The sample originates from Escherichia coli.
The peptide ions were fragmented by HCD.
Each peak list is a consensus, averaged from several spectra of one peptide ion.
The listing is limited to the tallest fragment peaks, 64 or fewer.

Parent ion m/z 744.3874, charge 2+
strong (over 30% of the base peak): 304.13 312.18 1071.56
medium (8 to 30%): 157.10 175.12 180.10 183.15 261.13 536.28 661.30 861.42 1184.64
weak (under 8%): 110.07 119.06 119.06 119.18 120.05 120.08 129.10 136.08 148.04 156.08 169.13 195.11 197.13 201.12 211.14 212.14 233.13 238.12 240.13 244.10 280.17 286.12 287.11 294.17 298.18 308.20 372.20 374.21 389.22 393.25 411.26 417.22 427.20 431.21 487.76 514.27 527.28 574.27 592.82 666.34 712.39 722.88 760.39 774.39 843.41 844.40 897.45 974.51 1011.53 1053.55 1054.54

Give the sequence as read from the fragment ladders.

Precursor m/z = 744.3874, charge = 2+, neutral mass = 1486.760 Da.

y ladder (C-terminus first), start = water + proton (19.018):
y1 175.12: +156.10 = R
y2 312.18: +137.06 = H
y3 427.20: +115.02 = D
y4 574.27: +147.07 = F
y5 661.30: +87.03 = S
y6 774.39: +113.09 = L/I
y7 861.42: +87.03 = S
y8 974.51: +113.09 = L/I
y9 1071.56: +97.05 = P
y10 1184.64: +113.08 = L/I
The last y ion falls 303.13 short of MH+, which corresponds to a gap that could be M(+15.99) + R

b ions: N-terminus first, starting mass one proton (1.007):
b? 157.10: +156.09 = a gap that could be R, or G + V
b? 304.13: +147.03 = M(+15.99)
b? 417.22: +113.09 = L/I
b? 514.27: +97.05 = P

Together the steps give [gap 156.09]M(ox)LPLSLSFDHR, with each open stretch written as its mass. L stands for leucine or isoleucine, which have the same mass.

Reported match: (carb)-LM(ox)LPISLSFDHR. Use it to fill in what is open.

The gap of 156.09 is (carb)-L, calculated 156.090.
Its calculated mass is 1486.760 Da, and the precursor gives 1486.760.

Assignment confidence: 99%
Fragment annotation: 110.07 imm H, 120.08 imm F, 129.10 a1, 157.10 b1, 175.12 y1, 183.15 internal LP-CO, 201.12 internal IS, 211.14 internal LP, 233.13 internal M(ox)L-CO, 240.13 b2-CH4SO, 261.13 internal M(ox)L, 280.17 internal PIS-H2O, 286.12 b2-H2O, 294.17 y2-H2O, 298.18 internal PIS, 304.13 b2, 312.18 y2, 389.22 a3, 411.26 internal LPIS, 417.22 b3, 427.20 y3, 431.21 y7++, 487.76 y8++, 514.27 b4, 527.28 y9-H2O++, 536.28 y9++, 574.27 y4, 592.82 y10++, 661.30 y5, 666.34 y11++, 712.39 precursor-CH4SO++, 774.39 y6, 843.41 y7-H2O, 844.40 y7-NH3, 861.42 y7, 974.51 y8, 1053.55 y9-H2O, 1054.54 y9-NH3, 1071.56 y9, 1184.64 y10